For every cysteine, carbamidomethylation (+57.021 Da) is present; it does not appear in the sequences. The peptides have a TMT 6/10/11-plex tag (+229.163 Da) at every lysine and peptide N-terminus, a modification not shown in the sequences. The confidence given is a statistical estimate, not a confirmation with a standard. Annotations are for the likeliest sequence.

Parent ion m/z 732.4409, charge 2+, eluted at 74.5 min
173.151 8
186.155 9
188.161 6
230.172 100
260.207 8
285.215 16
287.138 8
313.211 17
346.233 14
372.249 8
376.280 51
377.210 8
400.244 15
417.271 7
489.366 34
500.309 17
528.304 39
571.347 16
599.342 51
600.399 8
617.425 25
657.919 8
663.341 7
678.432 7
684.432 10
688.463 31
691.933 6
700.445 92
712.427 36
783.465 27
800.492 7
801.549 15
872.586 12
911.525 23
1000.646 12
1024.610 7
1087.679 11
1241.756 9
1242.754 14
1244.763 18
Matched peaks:
230.172 tag ion
287.138 internal SQA
376.280 y(1)
377.210 b(1)
400.244 b(2)-64
489.366 y(2)
528.304 b(3)-64
599.342 b(4)-64
600.399 y(3)-17
617.425 y(3)
663.341 b(4)
688.463 y(4)
700.445 parent-64^2
712.427 b(5)-64
783.465 b(6)-64
801.549 y(5)
872.586 y(6)
911.525 b(7)-64
1000.646 y(7)
1024.610 b(8)-64
1087.679 y(8)
Assignment: M(ox)SQALAQLK (confidence 99%)
Molecular formula: C58[13C]8H116N14[15N]2O18S
Calculated monoisotopic mass: 1462.8583 Da
Matched intensity: 75%
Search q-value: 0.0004
Taxon: Desulfitobacterium hafniense
Measured neutral mass: 1462.867 Da
Residues whose order the peaks leave open: none

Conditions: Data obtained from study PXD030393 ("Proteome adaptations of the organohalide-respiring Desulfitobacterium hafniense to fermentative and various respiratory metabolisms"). Material from Desulfitobacterium hafniense DCB-2 was analysed. Recorded for this sample: strain: DCB-2; material: cells; extract: OFF-Gel peptide fraction; fraction: 12. Digest: trypsin. Spectra from Orbitrap Fusion Lumos, fragmentation method HCD.